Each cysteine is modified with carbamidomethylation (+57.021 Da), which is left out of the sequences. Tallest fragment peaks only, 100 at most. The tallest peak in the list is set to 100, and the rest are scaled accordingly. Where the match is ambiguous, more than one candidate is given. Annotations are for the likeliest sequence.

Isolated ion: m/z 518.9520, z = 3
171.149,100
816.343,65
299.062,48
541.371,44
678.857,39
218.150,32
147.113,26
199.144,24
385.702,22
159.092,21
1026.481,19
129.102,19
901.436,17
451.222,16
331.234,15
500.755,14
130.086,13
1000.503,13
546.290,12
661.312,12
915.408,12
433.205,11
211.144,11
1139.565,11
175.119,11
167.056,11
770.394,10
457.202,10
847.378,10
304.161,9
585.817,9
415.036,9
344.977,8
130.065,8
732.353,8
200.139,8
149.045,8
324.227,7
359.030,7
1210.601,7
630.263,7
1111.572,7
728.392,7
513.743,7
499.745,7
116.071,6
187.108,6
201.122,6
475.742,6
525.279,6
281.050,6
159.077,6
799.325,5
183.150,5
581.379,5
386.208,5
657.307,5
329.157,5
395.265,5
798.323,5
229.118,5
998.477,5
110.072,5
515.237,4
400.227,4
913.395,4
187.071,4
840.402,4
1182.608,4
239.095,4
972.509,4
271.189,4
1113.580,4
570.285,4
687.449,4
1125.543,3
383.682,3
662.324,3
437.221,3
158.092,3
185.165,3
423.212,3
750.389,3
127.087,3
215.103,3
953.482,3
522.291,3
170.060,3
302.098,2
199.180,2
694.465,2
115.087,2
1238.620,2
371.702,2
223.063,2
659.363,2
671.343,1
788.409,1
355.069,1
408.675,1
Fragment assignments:
- a2, 171.149
- y5, 541.371
- y11++, 678.857
- y2, 218.150
- y1, 147.113
- b2, 199.144
- imm(W), 159.092
- y1-H2O, 129.102
- y3, 331.234
- y1-NH3, 130.086
- y10++, 585.817
- y2-H2O, 200.139
- int(PLL), 324.227
- y12++, 728.392
- y2-NH3, 201.122
- int(GRD), 329.157
- int(PLLA), 395.265
- int(WGRD), 515.237
- y5++, 271.189
ID: VVWGRDWDPLLAK (confidence 99%)
PTMs: none
Monoisotopic mass: 1553.8354 Da
Mass error: -0.8 ppm
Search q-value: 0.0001
Protein: Pyruvate dehydrogenase E1 component (aceE, Q0RFQ0)
Protein's organism: Frankia alni
Precursor neutral mass: 1553.834 Da
Stretches of unproven order: G4-D8, P9-L10

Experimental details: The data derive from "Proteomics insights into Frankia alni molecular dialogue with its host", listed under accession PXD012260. Material from Frankia alni ACN14a was analysed. Experimental condition: strain: ACN14a. Protein digestion was performed with trypsin. What were the spectra measured on? Q Exactive.